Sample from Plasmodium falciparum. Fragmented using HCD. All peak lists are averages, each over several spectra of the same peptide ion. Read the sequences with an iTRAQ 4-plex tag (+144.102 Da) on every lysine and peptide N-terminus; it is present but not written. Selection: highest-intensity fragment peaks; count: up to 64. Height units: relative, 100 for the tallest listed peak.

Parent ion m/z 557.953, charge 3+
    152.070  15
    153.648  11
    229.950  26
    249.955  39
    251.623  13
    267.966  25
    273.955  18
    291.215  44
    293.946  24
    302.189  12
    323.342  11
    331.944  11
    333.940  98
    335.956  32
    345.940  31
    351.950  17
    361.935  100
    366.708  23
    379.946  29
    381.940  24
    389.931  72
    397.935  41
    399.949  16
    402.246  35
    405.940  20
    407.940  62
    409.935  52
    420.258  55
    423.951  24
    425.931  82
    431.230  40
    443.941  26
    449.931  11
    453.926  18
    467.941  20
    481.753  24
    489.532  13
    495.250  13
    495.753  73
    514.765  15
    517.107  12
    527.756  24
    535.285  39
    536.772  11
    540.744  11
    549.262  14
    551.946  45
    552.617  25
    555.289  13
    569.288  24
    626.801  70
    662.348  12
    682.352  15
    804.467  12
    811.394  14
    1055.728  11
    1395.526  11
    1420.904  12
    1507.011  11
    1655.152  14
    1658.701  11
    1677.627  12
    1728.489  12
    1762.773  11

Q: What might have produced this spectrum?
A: EKGEEEFDEK
Posterior probability: 99%

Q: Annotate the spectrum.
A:
| m/z | ion |
|---|---|
| 291.22 | y1 |
| 302.19 | b3++ |
| 366.71 | b4++ |
| 402.25 | y2-H2O |
| 420.26 | y2 |
| 431.23 | b5++ |
| 495.75 | b6++ |
| 535.29 | y3 |
| 551.95 | prec-H2O+++ |
| 569.29 | b7++ |
| 626.80 | b8++ |
| 682.35 | y4 |
| 811.39 | y5 |